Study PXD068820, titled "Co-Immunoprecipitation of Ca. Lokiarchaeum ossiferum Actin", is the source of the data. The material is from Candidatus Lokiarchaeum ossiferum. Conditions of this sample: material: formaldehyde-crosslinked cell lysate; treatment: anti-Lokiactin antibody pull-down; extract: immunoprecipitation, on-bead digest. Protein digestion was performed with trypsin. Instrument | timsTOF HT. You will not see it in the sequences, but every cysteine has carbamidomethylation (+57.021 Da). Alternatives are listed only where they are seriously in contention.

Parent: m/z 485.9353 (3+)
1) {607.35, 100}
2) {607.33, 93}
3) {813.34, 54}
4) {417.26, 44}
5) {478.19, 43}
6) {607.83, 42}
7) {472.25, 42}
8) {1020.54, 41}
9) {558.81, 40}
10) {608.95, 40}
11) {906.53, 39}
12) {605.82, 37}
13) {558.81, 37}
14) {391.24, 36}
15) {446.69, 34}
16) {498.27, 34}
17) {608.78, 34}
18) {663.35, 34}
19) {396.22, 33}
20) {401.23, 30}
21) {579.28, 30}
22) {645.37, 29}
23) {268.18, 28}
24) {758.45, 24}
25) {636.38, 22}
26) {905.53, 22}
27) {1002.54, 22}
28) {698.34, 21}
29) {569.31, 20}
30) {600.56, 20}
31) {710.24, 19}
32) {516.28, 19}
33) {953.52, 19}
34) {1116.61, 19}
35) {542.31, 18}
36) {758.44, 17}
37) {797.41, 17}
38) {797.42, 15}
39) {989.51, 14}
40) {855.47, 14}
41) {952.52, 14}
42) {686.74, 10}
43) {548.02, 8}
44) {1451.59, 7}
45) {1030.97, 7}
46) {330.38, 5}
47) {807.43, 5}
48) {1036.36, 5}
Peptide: IEPPNFLLDNRK
Confidence: 0.99
Modifications: none
Share of listed intensity explained: 29%
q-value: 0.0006
Taxon: Candidatus Lokiarchaeum
Neutral mass: 1454.784 Da
Peak identities: 417.26 [y3], 645.37 [y5], 758.45 [y6], 905.53 [y7], 1116.61 [y9], 558.81 [y9++], 607.33 [y10++], 698.34 [b6], 1002.54 [y8-NH3], 663.35 [y11-NH3++], 472.25 [int. PNFL]